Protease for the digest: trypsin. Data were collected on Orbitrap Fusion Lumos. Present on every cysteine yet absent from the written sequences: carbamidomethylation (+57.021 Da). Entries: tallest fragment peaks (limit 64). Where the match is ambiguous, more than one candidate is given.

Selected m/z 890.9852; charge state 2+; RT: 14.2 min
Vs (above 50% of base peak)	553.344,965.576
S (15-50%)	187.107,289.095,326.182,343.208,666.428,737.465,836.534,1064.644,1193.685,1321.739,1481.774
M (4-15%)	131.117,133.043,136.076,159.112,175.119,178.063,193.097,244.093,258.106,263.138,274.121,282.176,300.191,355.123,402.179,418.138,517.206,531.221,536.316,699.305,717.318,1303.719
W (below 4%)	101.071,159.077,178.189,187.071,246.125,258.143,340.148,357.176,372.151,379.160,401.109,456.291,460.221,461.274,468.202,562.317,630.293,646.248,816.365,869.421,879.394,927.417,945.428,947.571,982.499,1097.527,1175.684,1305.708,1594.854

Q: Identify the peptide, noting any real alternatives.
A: SVLCQEVEVAIPLPAR, probability 99%

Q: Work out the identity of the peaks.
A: 101.07 Imm-Q; 133.04 Imm-C(cam); 159.11 a(2); 175.12 y(1); 187.11 b(2); 246.13 int LC-CO; 258.11 int QE; 274.12 int LC; 289.10 int CQ; 300.19 b(3); 326.18 y(3)-NH3; 343.21 y(3); 357.18 int QEV; 402.18 int LCQ; 418.14 int CQE; 456.29 y(4); 460.22 b(4); 517.21 int CQEV; 531.22 int LCQE; 536.32 y(5)-NH3; 553.34 y(5); 666.43 y(6); 699.31 b(6)-H2O; 717.32 b(6); 737.47 y(7); 836.53 y(8); 927.42 b(8)-H2O; 945.43 b(8); 947.57 y(9)-H2O; 965.58 y(9); 1064.64 y(10); 1097.53 b(10)-H2O; 1175.68 y(11)-H2O; 1193.69 y(11); 1321.74 y(12); 1481.77 y(13); 1594.85 y(14)